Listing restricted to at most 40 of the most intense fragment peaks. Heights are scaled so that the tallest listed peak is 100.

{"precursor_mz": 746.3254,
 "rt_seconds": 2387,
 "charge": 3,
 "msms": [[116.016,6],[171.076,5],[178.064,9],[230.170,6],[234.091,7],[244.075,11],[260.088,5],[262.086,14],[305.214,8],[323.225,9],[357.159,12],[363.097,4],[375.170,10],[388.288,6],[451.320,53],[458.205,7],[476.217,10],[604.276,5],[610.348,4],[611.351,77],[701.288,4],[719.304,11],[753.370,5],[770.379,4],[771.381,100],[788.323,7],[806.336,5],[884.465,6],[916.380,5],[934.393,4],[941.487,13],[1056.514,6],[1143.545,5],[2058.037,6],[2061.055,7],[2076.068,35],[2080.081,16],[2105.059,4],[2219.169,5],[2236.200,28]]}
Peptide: C(+57.02)TLTQDSQC(+57.02)SDGLC(+57.02)C(+57.02)K(+304.21)
ID confidence: 0.99
Elemental formula: C80[13C]7H146N24[15N]2O34S4; Monoisotopic mass: 2235.9553 Da; Share of listed intensity explained: 72%; Bonds covered: 14 of 15; Observed mass: 2235.954 Da; Order taken from the database: C1-T2
Marked peaks: {"771.381": "y3", "611.351": "y2", "451.320": "y1", "262.086": "b2", "941.487": "y5", "357.159": "b3-H2O", "244.075": "b2-H2O", "719.304": "b6", "375.170": "b3", "476.217": "b4", "305.214": "whole tag", "234.091": "a2", "788.323": "b7-H2O", "458.205": "b4-H2O", "884.465": "y4", "1056.514": "y6", "753.370": "y3-H2O", "806.336": "b7", "260.088": "SDG internal", "1143.545": "y7", "604.276": "b5", "916.380": "b8-H2O", "363.097": "C(+57.02)SD internal", "934.393": "b8", "701.288": "b6-H2O"}

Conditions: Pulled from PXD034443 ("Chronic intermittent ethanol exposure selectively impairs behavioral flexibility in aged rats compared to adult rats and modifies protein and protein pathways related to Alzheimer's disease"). Sampled organism(s): Rattus norvegicus. The sample: material: hippocampus; time: aged (70 weeks old at start); tmt mix: ethanol gavage and water gavage rats; fraction: 9. Enzyme used for proteolysis: trypsin. Recorded on Q Exactive HF.